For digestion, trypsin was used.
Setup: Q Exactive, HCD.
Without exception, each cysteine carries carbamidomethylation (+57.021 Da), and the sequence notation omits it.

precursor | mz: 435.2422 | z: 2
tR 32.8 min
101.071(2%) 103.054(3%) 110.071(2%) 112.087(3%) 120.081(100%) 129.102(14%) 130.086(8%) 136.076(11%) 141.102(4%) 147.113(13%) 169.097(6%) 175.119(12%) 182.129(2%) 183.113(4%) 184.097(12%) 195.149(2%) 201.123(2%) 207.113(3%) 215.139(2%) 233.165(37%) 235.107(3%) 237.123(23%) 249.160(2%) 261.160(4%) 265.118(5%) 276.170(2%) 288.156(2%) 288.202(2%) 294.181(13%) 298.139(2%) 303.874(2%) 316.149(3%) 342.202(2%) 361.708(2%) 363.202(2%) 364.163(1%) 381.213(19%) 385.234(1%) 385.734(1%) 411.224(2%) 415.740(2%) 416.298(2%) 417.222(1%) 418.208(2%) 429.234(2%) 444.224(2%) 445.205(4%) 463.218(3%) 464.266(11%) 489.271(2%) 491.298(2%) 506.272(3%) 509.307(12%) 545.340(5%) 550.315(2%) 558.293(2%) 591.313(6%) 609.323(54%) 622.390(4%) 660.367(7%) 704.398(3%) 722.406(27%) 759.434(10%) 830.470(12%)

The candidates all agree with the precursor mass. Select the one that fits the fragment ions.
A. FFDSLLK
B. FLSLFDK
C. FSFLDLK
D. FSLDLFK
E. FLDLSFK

Candidate E: FLDLSFK.

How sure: 0.95
Labelled peaks: 120.081 -> Imm-F; 129.102 -> y1-H2O; 130.086 -> y1-NH3; 147.113 -> y1; 183.113 -> internal LS-H2O; 201.123 -> internal LS; 207.113 -> internal SF-CO; 233.165 -> a2; 235.107 -> internal SF; 261.160 -> b2; 276.170 -> y2-H2O; 294.181 -> y2; 298.139 -> internal DLS-H2O; 316.149 -> internal DLS; 342.202 -> internal LDL; 361.708 -> y6++; 363.202 -> y3-H2O; 381.213 -> y3; 429.234 -> internal LDLS; 463.218 -> internal DLSF; 489.271 -> b4; 558.293 -> b5-H2O; 591.313 -> y5-H2O; 609.323 -> y5; 704.398 -> y6-H2O; 722.406 -> y6